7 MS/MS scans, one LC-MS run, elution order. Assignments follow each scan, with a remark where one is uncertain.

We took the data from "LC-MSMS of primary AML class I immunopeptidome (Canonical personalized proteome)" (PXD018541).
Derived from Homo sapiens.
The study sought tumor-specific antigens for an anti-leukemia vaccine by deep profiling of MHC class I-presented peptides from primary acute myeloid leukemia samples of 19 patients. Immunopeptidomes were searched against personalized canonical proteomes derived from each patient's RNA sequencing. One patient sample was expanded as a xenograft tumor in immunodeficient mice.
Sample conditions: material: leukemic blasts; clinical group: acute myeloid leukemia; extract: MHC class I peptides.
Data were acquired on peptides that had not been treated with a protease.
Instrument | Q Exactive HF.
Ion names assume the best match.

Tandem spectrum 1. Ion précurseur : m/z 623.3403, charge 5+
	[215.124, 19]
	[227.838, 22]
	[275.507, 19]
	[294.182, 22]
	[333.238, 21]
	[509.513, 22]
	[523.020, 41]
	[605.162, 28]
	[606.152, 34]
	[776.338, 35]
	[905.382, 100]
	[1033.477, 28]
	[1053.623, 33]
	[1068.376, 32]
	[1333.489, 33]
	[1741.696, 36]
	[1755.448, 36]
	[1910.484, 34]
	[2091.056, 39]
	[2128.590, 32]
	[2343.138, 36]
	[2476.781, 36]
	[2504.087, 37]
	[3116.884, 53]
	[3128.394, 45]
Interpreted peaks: none made
Best hit: no confident match
Observed mass: 3111.665 Da

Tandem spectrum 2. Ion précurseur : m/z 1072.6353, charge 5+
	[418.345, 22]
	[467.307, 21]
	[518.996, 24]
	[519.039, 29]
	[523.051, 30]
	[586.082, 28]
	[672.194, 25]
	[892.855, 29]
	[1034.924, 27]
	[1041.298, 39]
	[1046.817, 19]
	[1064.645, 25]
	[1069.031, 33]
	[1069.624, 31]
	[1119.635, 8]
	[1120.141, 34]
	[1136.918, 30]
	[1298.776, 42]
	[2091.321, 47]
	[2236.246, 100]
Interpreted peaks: none made
Best hit: unassigned
Observed mass: 5358.140 Da

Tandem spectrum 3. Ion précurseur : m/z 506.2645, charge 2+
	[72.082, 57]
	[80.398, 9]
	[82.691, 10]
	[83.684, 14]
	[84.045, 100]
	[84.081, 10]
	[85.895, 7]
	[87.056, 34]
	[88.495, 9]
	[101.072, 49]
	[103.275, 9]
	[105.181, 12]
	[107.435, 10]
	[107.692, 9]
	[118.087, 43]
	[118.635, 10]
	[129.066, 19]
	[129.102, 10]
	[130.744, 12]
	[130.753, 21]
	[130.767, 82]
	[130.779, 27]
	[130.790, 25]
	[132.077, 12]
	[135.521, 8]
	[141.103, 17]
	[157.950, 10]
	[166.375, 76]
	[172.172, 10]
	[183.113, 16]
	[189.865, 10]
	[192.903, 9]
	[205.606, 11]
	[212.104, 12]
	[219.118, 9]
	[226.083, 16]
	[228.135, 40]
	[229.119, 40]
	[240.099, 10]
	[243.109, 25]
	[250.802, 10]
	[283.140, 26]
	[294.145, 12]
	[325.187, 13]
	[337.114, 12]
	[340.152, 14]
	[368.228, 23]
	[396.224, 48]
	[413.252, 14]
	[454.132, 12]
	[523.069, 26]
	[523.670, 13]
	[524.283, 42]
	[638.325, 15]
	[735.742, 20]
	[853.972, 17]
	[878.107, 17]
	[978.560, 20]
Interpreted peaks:
118.087: y1+ +V
283.140: b3+ +APN
396.224: b4+ +L
524.283: b5+ +Q
638.325: b6+ +N
228.135: y2-H2O+
229.119: y2-NH3+
141.103: a2+
368.228: a4+
325.187: int(PNL)
72.082: immonium V
84.045: immonium Q-NH3
87.056: immonium N
101.072: immonium Q
Best hit: APNLQNQQV
Match probability: 90%
Error: -0.1 ppm
Protein: Transcription factor Sp1 (SP1, P08047)
Location: 152-160
Observed mass: 1010.514 Da

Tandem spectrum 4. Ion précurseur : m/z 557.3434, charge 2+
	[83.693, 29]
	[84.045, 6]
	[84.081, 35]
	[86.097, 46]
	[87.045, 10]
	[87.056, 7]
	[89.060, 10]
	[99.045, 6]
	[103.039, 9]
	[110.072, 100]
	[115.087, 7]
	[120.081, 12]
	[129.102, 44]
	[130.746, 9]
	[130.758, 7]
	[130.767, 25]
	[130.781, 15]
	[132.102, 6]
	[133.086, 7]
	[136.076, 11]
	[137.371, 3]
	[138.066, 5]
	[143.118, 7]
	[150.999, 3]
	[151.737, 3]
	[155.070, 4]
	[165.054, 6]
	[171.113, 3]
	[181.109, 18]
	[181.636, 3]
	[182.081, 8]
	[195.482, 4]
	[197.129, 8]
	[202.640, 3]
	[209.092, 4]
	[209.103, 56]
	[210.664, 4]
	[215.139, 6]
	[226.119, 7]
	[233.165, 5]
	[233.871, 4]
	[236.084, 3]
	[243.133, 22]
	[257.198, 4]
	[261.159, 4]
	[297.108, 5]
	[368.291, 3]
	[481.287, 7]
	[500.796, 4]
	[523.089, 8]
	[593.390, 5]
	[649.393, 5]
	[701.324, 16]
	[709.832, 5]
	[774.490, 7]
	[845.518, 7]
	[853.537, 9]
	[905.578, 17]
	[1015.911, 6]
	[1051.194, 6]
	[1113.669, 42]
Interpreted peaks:
132.102: y1+ +L
649.393: y5+
905.578: y7+ +KK
209.103: b2+ +HA
593.390: b5+ +KKK
853.537: b7+ +FL
243.133: y2-H2O+
181.109: a2+
84.045: immonium E-H2O
84.081: immonium K-NH3
86.097: immonium L/I
110.072: immonium H
120.081: immonium F
Best hit: HAKKKFLEL
Match probability: 75%
Lower-ranked matches: something else 25%
Observed mass: 1112.672 Da

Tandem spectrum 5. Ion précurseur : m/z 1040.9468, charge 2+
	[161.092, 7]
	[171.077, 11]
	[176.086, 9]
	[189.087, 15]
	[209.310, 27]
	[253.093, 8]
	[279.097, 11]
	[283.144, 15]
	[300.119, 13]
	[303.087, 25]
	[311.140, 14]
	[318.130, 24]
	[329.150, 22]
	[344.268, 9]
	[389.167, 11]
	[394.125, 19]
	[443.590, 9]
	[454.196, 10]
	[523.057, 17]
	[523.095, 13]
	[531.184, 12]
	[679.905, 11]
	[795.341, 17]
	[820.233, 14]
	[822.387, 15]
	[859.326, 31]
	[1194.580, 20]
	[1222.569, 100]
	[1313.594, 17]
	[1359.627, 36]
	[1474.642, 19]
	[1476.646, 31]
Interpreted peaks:
329.150: y2+ +FY
859.326: y6+
1313.594: y10+
1476.646: y11+ +Y
189.087: b2+ +TS
318.130: b3+ +E
389.167: b4+ +A
1222.569: b11+
1359.627: b12+ +H
1474.642: b13+ +D
795.341: b14++ +D
311.140: y2-H2O+
171.077: b2-H2O+
300.119: b3-H2O+
161.092: a2+
1194.580: a11+
253.093: int(HD)
279.097: int(DY)
394.125: int(DDY)
531.184: int(HDDY)
Best hit: TSEATDYGRQLHDDYFY
Match probability: 99%
Error: -0.9 ppm
Protein: Reticulocalbin-2 (RCN2, Q14257)
Location: 297-313
Observed mass: 2079.879 Da

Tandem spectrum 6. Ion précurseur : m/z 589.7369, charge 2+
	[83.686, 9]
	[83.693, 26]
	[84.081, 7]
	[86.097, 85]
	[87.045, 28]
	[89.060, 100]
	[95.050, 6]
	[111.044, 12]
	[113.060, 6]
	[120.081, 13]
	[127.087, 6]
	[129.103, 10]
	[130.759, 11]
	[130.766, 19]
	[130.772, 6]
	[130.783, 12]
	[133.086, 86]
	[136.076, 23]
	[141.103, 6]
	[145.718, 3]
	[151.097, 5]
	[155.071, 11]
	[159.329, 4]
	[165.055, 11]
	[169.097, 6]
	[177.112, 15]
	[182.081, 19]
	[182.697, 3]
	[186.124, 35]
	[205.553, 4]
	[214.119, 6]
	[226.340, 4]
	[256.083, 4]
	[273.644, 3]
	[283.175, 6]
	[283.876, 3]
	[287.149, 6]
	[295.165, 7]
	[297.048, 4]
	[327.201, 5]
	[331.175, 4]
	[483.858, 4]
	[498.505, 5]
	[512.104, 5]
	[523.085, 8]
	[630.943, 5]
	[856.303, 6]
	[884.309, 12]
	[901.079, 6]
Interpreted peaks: none made
Best hit: unknown
Observed mass: 1177.459 Da

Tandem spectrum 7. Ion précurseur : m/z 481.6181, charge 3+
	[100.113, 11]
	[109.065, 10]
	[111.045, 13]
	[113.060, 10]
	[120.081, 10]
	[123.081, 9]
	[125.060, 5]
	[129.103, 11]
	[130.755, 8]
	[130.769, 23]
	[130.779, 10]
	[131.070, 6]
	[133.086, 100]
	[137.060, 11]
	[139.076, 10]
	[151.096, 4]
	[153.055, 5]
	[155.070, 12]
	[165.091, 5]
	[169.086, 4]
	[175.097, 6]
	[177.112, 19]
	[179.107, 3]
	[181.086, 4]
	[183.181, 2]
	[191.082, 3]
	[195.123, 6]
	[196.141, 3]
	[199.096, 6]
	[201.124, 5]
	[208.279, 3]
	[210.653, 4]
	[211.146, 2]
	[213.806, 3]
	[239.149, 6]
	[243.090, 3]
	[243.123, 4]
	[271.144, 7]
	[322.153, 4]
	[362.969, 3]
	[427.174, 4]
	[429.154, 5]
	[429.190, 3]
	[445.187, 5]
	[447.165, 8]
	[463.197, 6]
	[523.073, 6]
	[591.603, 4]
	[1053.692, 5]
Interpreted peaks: none made
Best hit: no confident match
Observed mass: 1441.832 Da